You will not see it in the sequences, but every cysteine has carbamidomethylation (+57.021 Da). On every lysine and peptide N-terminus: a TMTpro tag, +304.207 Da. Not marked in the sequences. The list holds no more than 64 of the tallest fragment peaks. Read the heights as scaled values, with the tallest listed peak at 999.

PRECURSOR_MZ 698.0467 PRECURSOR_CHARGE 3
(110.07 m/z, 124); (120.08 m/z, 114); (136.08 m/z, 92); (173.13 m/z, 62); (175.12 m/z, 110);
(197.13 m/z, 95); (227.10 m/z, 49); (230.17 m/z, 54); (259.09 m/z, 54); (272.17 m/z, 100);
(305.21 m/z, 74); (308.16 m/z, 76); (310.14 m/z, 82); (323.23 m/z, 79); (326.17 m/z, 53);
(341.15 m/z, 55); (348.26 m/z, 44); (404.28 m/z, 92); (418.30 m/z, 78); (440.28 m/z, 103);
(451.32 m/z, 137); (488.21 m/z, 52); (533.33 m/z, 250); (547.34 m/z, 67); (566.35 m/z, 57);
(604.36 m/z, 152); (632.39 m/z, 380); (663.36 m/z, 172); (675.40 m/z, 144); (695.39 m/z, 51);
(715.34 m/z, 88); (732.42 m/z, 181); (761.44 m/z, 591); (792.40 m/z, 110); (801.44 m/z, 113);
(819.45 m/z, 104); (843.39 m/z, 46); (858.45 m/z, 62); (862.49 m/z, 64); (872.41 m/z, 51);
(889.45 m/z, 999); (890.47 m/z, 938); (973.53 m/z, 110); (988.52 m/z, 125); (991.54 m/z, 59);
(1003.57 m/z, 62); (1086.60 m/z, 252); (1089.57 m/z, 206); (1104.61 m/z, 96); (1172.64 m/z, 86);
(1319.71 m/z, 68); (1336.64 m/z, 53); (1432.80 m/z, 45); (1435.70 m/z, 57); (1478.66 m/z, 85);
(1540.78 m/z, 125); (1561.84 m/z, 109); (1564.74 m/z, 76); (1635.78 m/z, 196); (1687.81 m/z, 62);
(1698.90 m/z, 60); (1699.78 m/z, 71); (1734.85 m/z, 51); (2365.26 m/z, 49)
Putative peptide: VEVEEITVPENFVQR
How sure: 0.99
Modified residues: only the fixed ones | Molecular formula: C87[13C]7H151N21[15N]2O30 | Monoisotopic mass: 2091.1173 Da | Precursor error: +0.5 ppm | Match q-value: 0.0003 | From protein: Fucose kinase (Fcsk, A0ABK0LNN2) | Position in protein: 957-971 | Organism: Rattus norvegicus | Neutral mass: 2091.118 Da | Residues the ladder does not order: N11-Q14
Explained peaks: 175.12 -> y1; 663.36 -> y5; 792.40 -> y6; 889.45 -> y7; 988.52 -> y8; 1089.57 -> y9; 404.28 -> b1; 533.33 -> b2; 632.39 -> b3; 761.44 -> b4; 890.47 -> b5; 1003.57 -> b6; 1104.61 -> b7; 1086.60 -> b7-H2O; 862.49 -> a5; 197.13 -> internal VP; 227.10 -> internal PE; 259.09 -> internal EE; 308.16 -> internal VPE-H2O; 326.17 -> internal VPE; 341.15 -> internal PEN; 488.21 -> internal PENF; 715.34 -> internal PENFVQ; 120.08 -> imm. F; 305.21 -> tag ion

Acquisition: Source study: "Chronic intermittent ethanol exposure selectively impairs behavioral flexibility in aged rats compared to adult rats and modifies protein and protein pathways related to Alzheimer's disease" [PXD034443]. Sample origin: Rattus norvegicus. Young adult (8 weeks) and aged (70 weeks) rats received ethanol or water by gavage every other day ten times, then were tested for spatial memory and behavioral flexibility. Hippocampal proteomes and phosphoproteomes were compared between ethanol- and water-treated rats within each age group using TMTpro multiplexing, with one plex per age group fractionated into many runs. Experimental condition: material: hippocampus; time: aged (70 weeks old at start); tmt mix: ethanol gavage and water gavage rats; fraction: 15. The peptides result from digestion with trypsin. Instrument of acquisition: Q Exactive HF.